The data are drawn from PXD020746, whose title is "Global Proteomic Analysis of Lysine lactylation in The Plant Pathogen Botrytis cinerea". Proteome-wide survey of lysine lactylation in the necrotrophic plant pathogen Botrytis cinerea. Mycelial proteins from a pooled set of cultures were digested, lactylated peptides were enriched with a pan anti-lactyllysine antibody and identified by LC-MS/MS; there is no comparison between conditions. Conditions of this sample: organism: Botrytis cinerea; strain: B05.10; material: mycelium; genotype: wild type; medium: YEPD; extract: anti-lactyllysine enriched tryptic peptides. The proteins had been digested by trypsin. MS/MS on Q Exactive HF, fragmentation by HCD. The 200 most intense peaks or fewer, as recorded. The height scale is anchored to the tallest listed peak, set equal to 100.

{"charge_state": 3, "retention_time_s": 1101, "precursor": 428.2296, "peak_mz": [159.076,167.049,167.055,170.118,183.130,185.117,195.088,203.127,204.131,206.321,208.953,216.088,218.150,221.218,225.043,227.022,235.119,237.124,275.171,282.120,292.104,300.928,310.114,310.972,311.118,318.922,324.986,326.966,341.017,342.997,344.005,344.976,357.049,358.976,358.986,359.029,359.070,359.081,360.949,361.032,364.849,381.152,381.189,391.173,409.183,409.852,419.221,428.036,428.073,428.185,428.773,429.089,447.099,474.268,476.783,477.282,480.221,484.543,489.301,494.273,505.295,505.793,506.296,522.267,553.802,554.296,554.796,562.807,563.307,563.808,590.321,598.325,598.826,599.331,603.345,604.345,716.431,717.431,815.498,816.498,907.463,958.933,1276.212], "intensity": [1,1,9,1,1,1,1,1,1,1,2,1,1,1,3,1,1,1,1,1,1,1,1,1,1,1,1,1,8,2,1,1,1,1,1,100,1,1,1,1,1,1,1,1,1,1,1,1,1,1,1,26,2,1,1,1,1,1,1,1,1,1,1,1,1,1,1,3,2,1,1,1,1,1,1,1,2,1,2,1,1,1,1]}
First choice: SADGHVLNK(hib)GAK
Conf.: 35%
Labelled peaks:
159.08 → b(2)
218.15 → y(2)
275.17 → y(3)
476.78 → y(8)^2+
477.28 → y(8)^2+ iso1
489.30 → y(4)
505.30 → y(9)^2+
505.79 → y(9)^2+ iso1
506.30 → y(9)^2+ iso2
553.80 → y(10)-H2O^2+
554.30 → y(10)-NH3^2+
554.80 → y(10)-NH3^2+ iso1
562.81 → y(10)^2+
563.31 → y(10)^2+ iso1
563.81 → y(10)^2+ iso2
598.33 → y(11)^2+
598.83 → y(11)^2+ iso1
599.33 → y(11)^2+ iso2
603.35 → y(5)
604.35 → y(5) iso1
716.43 → y(6)
717.43 → y(6) iso1
815.50 → y(7)
816.50 → y(7) iso1